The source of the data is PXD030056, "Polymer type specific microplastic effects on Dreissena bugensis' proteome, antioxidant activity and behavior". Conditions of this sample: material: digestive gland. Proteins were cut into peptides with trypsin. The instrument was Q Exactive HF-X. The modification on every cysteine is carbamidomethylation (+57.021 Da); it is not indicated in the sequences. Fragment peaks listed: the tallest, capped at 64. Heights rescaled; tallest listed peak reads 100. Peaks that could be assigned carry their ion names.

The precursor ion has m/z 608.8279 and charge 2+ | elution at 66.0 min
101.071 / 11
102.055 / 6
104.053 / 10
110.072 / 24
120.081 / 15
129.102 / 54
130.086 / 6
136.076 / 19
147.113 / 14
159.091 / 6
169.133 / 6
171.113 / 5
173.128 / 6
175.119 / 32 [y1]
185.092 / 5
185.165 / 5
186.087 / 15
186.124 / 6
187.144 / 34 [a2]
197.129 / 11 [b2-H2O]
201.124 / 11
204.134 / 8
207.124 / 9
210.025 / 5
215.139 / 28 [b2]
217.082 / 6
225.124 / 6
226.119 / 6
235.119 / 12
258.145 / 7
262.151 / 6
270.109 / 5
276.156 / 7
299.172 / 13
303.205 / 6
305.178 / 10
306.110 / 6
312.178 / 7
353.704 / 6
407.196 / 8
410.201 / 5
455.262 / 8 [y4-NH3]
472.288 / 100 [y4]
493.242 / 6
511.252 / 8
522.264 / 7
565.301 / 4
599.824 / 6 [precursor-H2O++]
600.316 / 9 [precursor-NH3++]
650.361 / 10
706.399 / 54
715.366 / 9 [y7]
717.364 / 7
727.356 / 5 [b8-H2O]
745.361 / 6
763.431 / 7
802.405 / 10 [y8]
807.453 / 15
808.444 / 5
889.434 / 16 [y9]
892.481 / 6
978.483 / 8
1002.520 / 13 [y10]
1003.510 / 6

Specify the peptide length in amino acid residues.
A total of 12 residues.

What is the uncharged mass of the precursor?
It is 1215.641 Da, since (m/z − 1.00728) × 2 gives that value.

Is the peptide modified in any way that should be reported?
None.

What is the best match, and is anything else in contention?
TLLSSGADPTVR
Reliability: near certain
Runners-up: none

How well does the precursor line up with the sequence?
Since the calculated m/z is 608.8302, the error works out to -3.8 ppm.

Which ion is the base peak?
The ion at m/z 472.288 is y4, corresponding to the last 4 residues (PTVR), charge 1+.